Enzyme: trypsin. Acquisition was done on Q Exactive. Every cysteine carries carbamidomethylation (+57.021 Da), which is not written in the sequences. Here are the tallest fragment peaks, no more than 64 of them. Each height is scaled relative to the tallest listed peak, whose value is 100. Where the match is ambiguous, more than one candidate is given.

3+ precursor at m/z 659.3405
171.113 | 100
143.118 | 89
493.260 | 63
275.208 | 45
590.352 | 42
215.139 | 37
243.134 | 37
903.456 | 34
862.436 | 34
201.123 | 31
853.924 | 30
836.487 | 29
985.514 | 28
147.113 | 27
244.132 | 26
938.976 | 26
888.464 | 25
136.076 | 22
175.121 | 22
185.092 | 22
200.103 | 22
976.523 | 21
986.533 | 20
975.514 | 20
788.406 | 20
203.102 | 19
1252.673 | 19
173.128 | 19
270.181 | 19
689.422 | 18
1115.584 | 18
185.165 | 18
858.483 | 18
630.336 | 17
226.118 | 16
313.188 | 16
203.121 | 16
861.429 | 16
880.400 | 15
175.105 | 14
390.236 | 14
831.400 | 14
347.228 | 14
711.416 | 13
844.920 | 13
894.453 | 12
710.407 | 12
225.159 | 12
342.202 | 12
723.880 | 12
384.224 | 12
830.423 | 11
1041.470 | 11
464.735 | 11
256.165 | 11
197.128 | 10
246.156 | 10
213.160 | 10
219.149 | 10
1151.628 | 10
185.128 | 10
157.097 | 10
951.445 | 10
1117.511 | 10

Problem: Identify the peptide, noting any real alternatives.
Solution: VAVMEGHTESVFVSLDKK [confident]

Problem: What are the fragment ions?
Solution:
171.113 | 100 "b2"
143.118 | 89 "a2"
493.260 | 63 "unassigned"
275.208 | 45 "y2"
590.352 | 42 "y5"
215.139 | 37 "unassigned"
243.134 | 37 "unassigned"
903.456 | 34 "y16^2+"
862.436 | 34 "unassigned"
201.123 | 31 "int(SL)"
853.924 | 30 "y15^2+"
836.487 | 29 "y7"
985.514 | 28 "unassigned"
147.113 | 27 "y1"
244.132 | 26 "unassigned"
938.976 | 26 "y17^2+"
888.464 | 25 "unassigned"
136.076 | 22 "unassigned"
175.121 | 22 "unassigned"
185.092 | 22 "unassigned"
200.103 | 22 "unassigned"
976.523 | 21 "unassigned"
986.533 | 20 "unassigned"
975.514 | 20 "unassigned"
788.406 | 20 "y14^2+"
203.102 | 19 "unassigned"
1252.673 | 19 "y11"
173.128 | 19 "int(SL-CO)"
270.181 | 19 "b3"
689.422 | 18 "y6"
1115.584 | 18 "unassigned"
185.165 | 18 "unassigned"
858.483 | 18 "unassigned"
630.336 | 17 "unassigned"
226.118 | 16 "unassigned"
313.188 | 16 "unassigned"
203.121 | 16 "unassigned"
861.429 | 16 "unassigned"
880.400 | 15 "unassigned"
175.105 | 14 "unassigned"
390.236 | 14 "y3"
831.400 | 14 "unassigned"
347.228 | 14 "unassigned"
711.416 | 13 "unassigned"
844.920 | 13 "y15-H2O^2+"
894.453 | 12 "y16-H2O^2+"
710.407 | 12 "unassigned"
225.159 | 12 "unassigned"
342.202 | 12 "unassigned"
723.880 | 12 "y13^2+"
384.224 | 12 "unassigned"
830.423 | 11 "unassigned"
1041.470 | 11 "b10"
464.735 | 11 "unassigned"
256.165 | 11 "unassigned"
197.128 | 10 "unassigned"
246.156 | 10 "unassigned"
213.160 | 10 "unassigned"
219.149 | 10 "unassigned"
1151.628 | 10 "y10"
185.128 | 10 "unassigned"
157.097 | 10 "unassigned"
951.445 | 10 "unassigned"
1117.511 | 10 "unassigned"

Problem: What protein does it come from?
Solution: aspartate-semialdehyde dehydrogenase (asd, Q1D7W5), residues 246 to 263.

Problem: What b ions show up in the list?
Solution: b2, b3 and b10.